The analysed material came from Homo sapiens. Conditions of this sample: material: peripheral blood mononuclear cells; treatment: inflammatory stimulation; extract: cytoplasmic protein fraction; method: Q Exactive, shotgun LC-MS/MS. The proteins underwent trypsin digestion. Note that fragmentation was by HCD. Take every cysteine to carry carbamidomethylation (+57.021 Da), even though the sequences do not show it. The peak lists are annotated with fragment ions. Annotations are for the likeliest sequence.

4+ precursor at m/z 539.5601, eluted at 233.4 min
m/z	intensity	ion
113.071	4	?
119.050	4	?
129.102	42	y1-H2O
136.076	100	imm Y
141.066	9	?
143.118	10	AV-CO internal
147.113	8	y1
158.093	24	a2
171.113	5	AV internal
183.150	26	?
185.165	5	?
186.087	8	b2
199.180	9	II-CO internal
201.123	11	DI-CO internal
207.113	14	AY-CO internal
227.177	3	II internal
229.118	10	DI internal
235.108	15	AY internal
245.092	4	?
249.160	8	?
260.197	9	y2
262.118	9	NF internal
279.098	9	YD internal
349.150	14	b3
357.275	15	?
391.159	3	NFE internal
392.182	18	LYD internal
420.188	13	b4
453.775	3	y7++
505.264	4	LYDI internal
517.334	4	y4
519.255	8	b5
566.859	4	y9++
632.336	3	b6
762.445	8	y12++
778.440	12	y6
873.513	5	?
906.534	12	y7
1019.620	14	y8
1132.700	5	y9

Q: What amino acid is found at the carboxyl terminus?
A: Lysine, K.

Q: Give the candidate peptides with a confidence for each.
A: {"NAYAVLYDIILKNFEKLK": "99%"}

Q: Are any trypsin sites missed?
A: The chain stayed uncut after K12 and K16, which makes 2.